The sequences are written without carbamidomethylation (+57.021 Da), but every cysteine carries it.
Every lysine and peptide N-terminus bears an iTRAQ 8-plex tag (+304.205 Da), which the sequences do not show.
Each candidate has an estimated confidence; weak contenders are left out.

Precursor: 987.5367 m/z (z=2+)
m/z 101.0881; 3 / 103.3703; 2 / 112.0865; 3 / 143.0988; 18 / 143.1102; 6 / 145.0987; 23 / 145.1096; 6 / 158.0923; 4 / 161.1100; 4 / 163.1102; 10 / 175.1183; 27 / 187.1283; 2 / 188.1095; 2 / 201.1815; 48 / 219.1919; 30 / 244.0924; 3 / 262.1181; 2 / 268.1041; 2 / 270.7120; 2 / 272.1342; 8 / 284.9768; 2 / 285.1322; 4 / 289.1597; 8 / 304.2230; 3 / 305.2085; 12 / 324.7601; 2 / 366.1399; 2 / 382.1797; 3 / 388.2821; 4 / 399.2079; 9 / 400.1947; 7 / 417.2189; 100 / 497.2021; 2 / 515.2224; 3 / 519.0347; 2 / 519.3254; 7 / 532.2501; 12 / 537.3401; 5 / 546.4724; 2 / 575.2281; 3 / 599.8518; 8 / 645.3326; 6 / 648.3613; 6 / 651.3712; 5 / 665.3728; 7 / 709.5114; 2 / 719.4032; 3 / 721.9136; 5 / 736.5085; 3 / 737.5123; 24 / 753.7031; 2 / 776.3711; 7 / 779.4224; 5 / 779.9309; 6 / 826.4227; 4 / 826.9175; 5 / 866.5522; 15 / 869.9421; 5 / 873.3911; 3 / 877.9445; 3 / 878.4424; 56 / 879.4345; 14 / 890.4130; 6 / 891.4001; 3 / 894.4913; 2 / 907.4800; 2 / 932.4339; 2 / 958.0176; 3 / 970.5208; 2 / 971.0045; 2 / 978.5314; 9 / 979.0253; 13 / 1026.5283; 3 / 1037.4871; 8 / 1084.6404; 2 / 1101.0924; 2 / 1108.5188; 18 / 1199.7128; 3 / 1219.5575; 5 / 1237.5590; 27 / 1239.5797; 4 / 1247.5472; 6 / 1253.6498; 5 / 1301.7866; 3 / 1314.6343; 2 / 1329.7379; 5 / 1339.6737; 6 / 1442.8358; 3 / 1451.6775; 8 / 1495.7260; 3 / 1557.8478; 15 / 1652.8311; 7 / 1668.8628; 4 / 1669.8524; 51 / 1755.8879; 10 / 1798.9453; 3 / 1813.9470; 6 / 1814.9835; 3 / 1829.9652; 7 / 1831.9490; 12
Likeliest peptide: KEAFNMIDQNR (99%)
Mods: only the fixed ones
Elemental formula: C71[13C]14H140N24[15N]2O25S
Error: -1.3 ppm
Intensity explained: 45%
Species: Penaeus vannamei
Cleavage: one end was not made by the enzyme
Stretches of unproven order: none
Peak assignments: y1 (175.1183), y2 (289.1597), y3 (417.2189), y4 (532.2501), y5 (645.3326), y6 (776.3711), y7 (890.4130), y8 (1037.4871), y9 (1108.5188), y10 (1237.5590), b1 (737.5123), b2 (866.5522), b4 (1084.6404), b5++ (599.8518), b6 (1329.7379), b6++ (665.3728), b7 (1442.8358), b7++ (721.9136), b8 (1557.8478), b8++ (779.4224), y1-NH3 (158.0923), y2-NH3 (272.1342), y3-H2O (399.2079), y3-NH3 (400.1947), y4-NH3 (515.2224), y7-NH3 (873.3911), y10-H2O (1219.5575), b9-NH3 (1668.8628), a1 (709.5114), precursor-H2O++ (978.5314), precursor-NH3++ (979.0253), internal DQ (244.0924), internal FN (262.1181), imm(R-NH3) (112.0865), b8++ isotope (779.9309)

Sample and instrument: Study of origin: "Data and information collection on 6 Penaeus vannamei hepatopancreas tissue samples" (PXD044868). The sample was prepared from Penaeus vannamei. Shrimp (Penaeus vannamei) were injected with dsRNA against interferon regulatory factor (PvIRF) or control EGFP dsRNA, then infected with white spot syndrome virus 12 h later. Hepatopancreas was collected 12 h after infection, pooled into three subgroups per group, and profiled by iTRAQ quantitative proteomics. The sample: material: hepatopancreas; treatment: white spot syndrome virus infection; time: 12 h post infection. The peptides come from proteins digested with trypsin. Acquired on Q Exactive HF.